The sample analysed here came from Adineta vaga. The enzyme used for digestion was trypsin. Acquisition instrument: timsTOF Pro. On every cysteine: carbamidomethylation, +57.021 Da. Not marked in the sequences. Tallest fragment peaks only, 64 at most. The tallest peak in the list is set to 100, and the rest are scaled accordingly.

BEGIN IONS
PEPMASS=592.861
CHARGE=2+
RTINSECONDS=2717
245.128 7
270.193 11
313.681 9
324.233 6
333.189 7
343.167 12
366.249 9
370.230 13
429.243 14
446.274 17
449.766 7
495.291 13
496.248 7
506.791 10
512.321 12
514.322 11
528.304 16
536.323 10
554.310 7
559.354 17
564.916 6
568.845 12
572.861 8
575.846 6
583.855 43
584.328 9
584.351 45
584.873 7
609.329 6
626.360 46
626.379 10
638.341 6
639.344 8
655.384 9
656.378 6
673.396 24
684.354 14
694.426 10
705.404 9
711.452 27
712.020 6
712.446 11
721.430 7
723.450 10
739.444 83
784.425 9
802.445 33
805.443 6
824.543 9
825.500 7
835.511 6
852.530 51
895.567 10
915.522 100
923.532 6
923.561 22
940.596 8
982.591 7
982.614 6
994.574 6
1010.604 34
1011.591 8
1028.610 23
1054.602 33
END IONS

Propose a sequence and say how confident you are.
IRLENILASR, secure

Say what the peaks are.
333.189 (y(3)), 446.274 (y(4)), 559.354 (y(5)), 673.396 (y(6)), 802.445 (y(7)), 915.522 (y(8)), 536.323 (y(9)^2+), 270.193 (b(2)), 512.321 (b(4)), 626.360 (b(5)), 313.681 (b(5)^2+), 739.444 (b(6)), 370.230 (b(6)^2+), 852.530 (b(7)), 923.561 (b(8)), 1010.604 (b(9)), 245.128 (y(2)-NH3), 429.243 (y(4)-NH3), 655.384 (y(6)-H2O), 656.378 (y(6)-NH3), 784.425 (y(7)-H2O), 1054.602 (y(9)-NH3), 366.249 (b(3)-NH3), 495.291 (b(4)-NH3), 609.329 (b(5)-NH3), 721.430 (b(6)-H2O), 835.511 (b(7)-NH3), 711.452 (a(6)), 583.855 (parent-H2O^2+), 584.351 (parent-NH3^2+)

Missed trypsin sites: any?
Number missed: 1, directly after R2.

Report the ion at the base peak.
The signal at m/z 915.522 corresponds to y(8), namely the last 8 residues (LENILASR), charge 1+.